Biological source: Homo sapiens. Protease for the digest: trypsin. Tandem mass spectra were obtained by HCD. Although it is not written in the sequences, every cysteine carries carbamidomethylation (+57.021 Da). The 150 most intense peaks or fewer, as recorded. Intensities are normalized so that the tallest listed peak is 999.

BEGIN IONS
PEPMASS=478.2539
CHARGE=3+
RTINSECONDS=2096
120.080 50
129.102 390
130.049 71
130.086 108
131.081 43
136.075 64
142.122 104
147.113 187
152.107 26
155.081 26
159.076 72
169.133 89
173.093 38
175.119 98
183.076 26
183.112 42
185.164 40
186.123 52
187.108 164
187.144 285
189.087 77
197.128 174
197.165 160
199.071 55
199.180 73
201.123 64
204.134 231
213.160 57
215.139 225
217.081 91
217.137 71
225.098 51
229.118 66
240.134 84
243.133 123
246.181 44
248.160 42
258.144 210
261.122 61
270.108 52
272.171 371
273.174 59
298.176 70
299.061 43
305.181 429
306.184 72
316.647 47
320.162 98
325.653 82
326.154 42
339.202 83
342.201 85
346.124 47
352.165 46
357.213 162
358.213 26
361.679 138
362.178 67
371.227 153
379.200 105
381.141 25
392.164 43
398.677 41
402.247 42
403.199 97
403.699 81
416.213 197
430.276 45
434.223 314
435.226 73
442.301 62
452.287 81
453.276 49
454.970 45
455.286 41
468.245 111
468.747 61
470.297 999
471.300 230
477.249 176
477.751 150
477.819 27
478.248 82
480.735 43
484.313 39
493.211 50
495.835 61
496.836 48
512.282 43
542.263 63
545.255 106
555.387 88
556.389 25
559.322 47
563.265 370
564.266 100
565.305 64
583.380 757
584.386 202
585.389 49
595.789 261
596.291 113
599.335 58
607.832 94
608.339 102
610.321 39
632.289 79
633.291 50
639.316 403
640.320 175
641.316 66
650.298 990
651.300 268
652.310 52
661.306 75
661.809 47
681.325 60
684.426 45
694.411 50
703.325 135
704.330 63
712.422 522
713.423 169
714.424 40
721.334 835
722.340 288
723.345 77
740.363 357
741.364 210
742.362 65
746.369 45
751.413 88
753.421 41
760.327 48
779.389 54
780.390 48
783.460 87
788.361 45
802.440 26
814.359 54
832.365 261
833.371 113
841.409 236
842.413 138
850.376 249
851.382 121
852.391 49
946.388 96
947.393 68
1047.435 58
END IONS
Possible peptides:
* KEVLLEASEETGK 0.99
PTMs: none | Molecular formula: C61H105N15O24 | Calculated monoisotopic mass: 1431.7457 Da | Error: -4.1 ppm | Cleavages seen: 11 of 12 | Species: Homo sapiens | Measured neutral mass: 1431.740 Da
Peak identities: b4 = 470.297, y6 = 650.298, y7 = 721.334, b5 = 583.380, b6 = 712.422, y3 = 305.181, y1-H2O = 129.102, y5 = 563.265, y4 = 434.223, y7+i = 722.340, y6+i = 651.300, y8-H2O = 832.365, y8 = 850.376, y2 = 204.134, b4+i = 471.300, internal LE-CO = 215.139, b2 = 258.144, b5+i = 584.386, y4-H2O = 416.213, y1 = 147.113, b6+i = 713.423, y2-NH3 = 187.108, b3 = 357.213, y7-H2O = 703.325, internal LE = 243.133, y8+i = 851.382, y8-H2O+i = 833.371, y1-NH3 = 130.086, y5-H2O = 545.255, y5+i = 564.266, internal SE = 217.081, a5 = 555.387, b7 = 783.460, internal EVL = 342.201, b2-H2O = 240.134, b3-H2O = 339.202, y6(2+) = 325.653, b4-H2O = 452.287, y6-H2O = 632.289, internal SE-CO = 189.087, y7+2i = 723.345, y4+i = 435.226, y3+i = 306.184, internal AS = 159.076, internal EV = 229.118, internal EV-CO = 201.123, y7-H2O+i = 704.330, a4 = 442.301, internal VL = 213.160, internal SE-H2O = 199.071, y2-H2O = 186.123, b6-H2O = 694.411, y6-H2O+i = 633.291, y8+2i = 852.391, b5+2i = 585.389, internal SEE = 346.124, y6-H2O(2+) = 316.647, y7-H2O(2+) = 352.165, a6 = 684.426, internal AS-CO = 131.081, y6(2+)+i = 326.154, internal EVLL = 455.286, internal VL-CO = 185.164, b6+2i = 714.424, b3+i = 358.213, a5+i = 556.389